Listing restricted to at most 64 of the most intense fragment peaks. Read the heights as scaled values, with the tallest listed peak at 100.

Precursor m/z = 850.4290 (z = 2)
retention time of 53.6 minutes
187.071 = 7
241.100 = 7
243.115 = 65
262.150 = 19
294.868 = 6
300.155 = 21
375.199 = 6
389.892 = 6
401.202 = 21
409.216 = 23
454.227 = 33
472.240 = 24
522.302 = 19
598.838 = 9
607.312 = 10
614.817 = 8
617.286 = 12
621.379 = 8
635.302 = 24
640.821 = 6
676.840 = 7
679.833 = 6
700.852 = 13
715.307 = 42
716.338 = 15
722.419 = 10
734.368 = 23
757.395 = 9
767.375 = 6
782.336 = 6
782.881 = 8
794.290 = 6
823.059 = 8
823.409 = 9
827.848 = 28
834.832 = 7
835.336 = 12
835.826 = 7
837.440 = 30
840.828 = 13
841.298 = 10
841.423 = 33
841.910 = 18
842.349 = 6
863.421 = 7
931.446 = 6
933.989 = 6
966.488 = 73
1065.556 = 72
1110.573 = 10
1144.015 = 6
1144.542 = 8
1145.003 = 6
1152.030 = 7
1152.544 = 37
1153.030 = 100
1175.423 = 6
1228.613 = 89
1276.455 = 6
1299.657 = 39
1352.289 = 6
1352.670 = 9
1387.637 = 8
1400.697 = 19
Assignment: GELTAYVEDTVLFSR 99%
Modified residues: none
Elemental formula: C76H118N18O26
Precursor mass error: -1.8 ppm
Matched intensity: 55%
Bonds covered: 11 of 14
Residues the ladder does not order: G1-E2, T10-V11, S14-R15
Peak labels: 187.071 = b2 | 262.150 = y2 | 300.155 = b3 | 401.202 = b4 | 409.216 = y3 | 454.227 = b5-H2O | 472.240 = b5 | 522.302 = y4 | 614.817 = y10++ | 617.286 = b6-H2O | 635.302 = b6 | 700.852 = y12++ | 722.419 = y6 | 734.368 = b7 | 757.395 = y13++ | 837.440 = y7 | 841.423 = parent-H2O++ | 841.910 = parent-NH3++ | 863.421 = b8 | 966.488 = y8 | 1065.556 = y9 | 1228.613 = y10 | 1299.657 = y11 | 1400.697 = y12

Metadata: Sample conditions: run type: standard. Ions fragmented via HCD. Origin: chemical peptide synthesis.